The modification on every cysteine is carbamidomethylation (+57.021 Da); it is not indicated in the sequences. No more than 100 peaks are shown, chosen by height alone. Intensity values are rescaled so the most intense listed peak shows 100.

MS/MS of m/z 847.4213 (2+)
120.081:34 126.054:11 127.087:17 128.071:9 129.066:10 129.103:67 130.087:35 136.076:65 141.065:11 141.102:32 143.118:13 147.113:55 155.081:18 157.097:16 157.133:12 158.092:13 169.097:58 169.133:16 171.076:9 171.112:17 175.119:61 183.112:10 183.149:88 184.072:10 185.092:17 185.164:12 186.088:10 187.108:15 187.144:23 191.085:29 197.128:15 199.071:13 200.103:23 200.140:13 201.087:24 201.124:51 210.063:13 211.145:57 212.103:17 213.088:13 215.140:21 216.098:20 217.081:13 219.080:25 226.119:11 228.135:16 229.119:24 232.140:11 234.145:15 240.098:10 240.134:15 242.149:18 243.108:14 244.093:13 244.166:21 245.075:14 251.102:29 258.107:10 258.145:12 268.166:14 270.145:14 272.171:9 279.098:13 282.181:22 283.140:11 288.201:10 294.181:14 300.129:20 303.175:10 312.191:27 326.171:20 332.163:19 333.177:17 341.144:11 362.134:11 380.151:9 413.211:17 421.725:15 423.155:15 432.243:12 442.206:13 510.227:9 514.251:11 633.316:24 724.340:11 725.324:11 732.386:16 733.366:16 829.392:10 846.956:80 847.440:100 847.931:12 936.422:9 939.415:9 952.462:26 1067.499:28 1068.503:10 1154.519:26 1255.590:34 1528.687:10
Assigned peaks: 129.103 [y1-H2O]; 130.087 [y1-NH3]; 136.076 [immonium Y]; 147.113 [y1]; 201.124 [a2]; 229.119 [b2]; 258.145 [y2-H2O]; 294.181 [internal PLT-H2O]; 312.191 [internal PLT]; 326.171 [b3]; 333.177 [y3]; 432.243 [y4]; 514.251 [internal PLTSN[+0.9840]]; 633.316 [y6]; 724.340 [b7-H2O]; 725.324 [b7-NH3]; 732.386 [y7]; 733.366 [y14 2+]; 952.462 [y9]; 1067.499 [y10]; 1068.503 [y10 M+1]; 1154.519 [y11]; 1255.590 [y12]
Putative IDs:
1. DIPLTSN[+0.9840]GYVSNVGEK (0.99)
Elemental formula: C73H116N18O28
Calculated monoisotopic mass: 1692.8206 Da
Precursor error: +4.4 ppm
Matched intensity: 29%
Bonds covered: 11 of 15
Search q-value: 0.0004
Taxon: Caenorhabditis elegans

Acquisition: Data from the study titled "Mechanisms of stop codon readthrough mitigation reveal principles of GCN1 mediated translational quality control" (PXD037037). The study's record names Caenorhabditis elegans and Homo sapiens. The protease here was trypsin. Run on Q Exactive HF, fragmented with HCD.